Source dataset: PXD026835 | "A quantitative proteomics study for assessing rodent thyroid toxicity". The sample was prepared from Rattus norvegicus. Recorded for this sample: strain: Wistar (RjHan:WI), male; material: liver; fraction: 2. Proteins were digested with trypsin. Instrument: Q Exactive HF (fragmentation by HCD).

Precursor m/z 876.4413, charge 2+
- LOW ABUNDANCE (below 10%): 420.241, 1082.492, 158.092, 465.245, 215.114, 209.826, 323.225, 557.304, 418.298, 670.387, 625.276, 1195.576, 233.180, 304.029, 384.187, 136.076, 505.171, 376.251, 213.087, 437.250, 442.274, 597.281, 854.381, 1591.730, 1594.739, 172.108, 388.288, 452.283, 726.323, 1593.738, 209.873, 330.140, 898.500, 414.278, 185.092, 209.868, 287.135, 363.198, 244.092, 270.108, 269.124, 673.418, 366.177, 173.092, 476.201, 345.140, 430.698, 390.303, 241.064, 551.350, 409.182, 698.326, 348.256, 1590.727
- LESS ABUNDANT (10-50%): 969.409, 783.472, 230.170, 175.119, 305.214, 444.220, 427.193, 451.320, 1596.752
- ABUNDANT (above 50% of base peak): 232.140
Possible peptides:
1) (tmtpro)-C(cam)C(cam)TQDILLPDGR - 0.99
Mods: a TMTpro tag on the N-terminus, carbamidomethylation on C1 and carbamidomethylation on C2
Calculated mass: 1750.8667 Da
Precursor mass error: +0.8 ppm
Cleavages seen: 10 of 11
From protein: Cytochrome P450 4F1 (Cyp4f1, P33274)
Labelled peaks:
y2: 232.140
b5: 969.409
y7: 783.472
y1: 175.119
cleaved tag: 305.214
y4: 444.220
y4-NH3: 427.193
b6: 1082.492
y1-NH3: 158.092
b1: 465.245
y2-NH3: 215.114
y5: 557.304
y6: 670.387
b2: 625.276
b7: 1195.576
internal C(cam)TQD: 505.171
internal PD: 213.087
a1: 437.250
a2: 597.281
b4: 854.381
b3: 726.323
y3-NH3: 330.140
y8: 898.500
internal PD-CO: 185.092
internal QD: 244.092
internal PDG: 270.108
internal TQD: 345.140
a3: 698.326